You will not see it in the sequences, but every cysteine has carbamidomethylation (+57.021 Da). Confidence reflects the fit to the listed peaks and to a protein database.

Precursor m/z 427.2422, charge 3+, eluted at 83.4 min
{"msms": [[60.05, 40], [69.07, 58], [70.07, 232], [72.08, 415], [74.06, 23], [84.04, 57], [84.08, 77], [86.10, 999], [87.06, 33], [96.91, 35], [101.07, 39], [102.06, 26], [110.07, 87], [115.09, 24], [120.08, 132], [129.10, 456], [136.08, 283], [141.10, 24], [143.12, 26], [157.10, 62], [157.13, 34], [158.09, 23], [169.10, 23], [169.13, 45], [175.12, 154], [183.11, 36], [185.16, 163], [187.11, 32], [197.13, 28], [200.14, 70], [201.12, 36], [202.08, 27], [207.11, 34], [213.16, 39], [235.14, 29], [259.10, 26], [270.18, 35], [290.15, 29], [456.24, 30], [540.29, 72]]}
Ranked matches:
* GVIVSNGIIHDR (prob. 98%)
Calculated monoisotopic mass: 1278.7044 Da; Precursor mass error: +0.3 ppm; Bonds covered: 6 of 11; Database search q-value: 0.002; Neutral mass: 1278.705 Da; Residues the ladder does not order: G1-V2, S5-I8, I9-H10
Peaks accounted for: 60.05 [Imm-S], 72.08 [Imm-V], 86.10 [Imm-L/I], 87.06 [Imm-N], 110.07 [Imm-H], 129.10 [a2], 157.10 [b2], 158.09 [y1-NH3], 169.10 [internal-VS-H2O], 175.12 [y1], 185.16 [internal-VI-CO], 187.11 [internal-VS], 202.08 [internal-SN], 213.16 [internal-VI], 259.10 [internal-SNG], 270.18 [b3], 290.15 [y2], 456.24 [y8^2+], 540.29 [y4]

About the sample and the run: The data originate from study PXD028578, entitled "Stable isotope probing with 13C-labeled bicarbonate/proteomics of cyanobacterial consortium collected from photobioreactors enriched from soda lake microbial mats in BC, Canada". Sample details: organism: cyanobacterial consortium (Candidatus Phormidium alkaliphilum with heterotrophic bacteria); material: cell pellet; treatment: 13C-bicarbonate (2% 13C); setting: stirred photobioreactor, 16:8 h light:dark. The proteins had been digested by trypsin. The measurements used Q Exactive as the mass spectrometer and HCD for fragmentation.